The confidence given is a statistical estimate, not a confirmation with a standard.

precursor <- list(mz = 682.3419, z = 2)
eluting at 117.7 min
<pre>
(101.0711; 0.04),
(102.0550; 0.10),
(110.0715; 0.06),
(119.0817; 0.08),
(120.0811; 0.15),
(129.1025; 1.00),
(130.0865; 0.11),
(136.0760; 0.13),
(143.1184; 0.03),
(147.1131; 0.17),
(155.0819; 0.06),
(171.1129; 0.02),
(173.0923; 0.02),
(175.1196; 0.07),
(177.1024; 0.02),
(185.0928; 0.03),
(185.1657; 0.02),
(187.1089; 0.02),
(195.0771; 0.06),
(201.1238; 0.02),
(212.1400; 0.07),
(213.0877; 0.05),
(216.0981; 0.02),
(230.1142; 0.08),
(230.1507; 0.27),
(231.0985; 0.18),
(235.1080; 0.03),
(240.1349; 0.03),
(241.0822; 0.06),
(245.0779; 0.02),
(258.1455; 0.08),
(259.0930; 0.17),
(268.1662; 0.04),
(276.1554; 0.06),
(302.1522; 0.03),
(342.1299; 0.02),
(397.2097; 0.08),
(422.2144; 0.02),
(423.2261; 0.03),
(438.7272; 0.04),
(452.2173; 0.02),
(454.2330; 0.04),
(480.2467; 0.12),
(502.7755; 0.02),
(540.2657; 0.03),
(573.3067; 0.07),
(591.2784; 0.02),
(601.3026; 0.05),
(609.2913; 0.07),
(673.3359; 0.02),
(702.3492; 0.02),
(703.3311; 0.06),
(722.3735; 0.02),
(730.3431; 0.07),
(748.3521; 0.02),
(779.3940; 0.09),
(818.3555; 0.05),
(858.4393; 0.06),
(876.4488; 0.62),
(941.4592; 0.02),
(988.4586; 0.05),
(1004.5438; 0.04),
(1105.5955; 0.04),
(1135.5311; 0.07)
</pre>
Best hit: EETKPGLEGFEK
Certainty: confident, 99%
Alternatives: nothing close
Mods: none; Formula: C60H94N14O22; Theoretical neutral mass: 1362.6667 Da; Matched intensity: 75%; Cleavages seen: 10 of 11; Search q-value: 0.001; Specificity: one end was not made by the enzyme; Order not shown by the fragments: none
Peak identities:
129.1025 → y1-H2O
876.4488 → y8
230.1507 → internal TK
231.0985 → a2
147.1131 → y1
259.0930 → b2
120.0811 → immonium F
480.2467 → y4
130.0865 → y1-NH3
102.0550 → a1
779.3940 → y7
258.1455 → y2-H2O
397.2097 → internal PGLE
212.1400 → internal TK-H2O
609.2913 → y5
858.4393 → y8-H2O
155.0819 → internal PG
276.1554 → y2
241.0822 → b2-H2O
601.3026 → internal PGLEGF
1004.5438 → y9
454.2330 → internal PGLEG
1105.5955 → y10
268.1662 → internal PGL
438.7272 → y8²⁺
423.2261 → y3
143.1184 → internal GL-CO
941.4592 → b9
502.7755 → y9²⁺
342.1299 → b3-H2O
673.3359 → parent-H2O²⁺
171.1129 → internal GL
591.2784 → y5-H2O
722.3735 → y6

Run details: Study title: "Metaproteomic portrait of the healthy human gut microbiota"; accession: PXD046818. Re-analysis of ten public label-free fecal metaproteomics datasets from healthy adults across several countries, aiming to define core and variable gut microbial functions and taxon contributions to metabolic pathways. Results are rank-based or averaged across datasets because preparation and analytical methods differ. The proteins had been digested by trypsin. Fragmentation: HCD; instrument: orbitrap.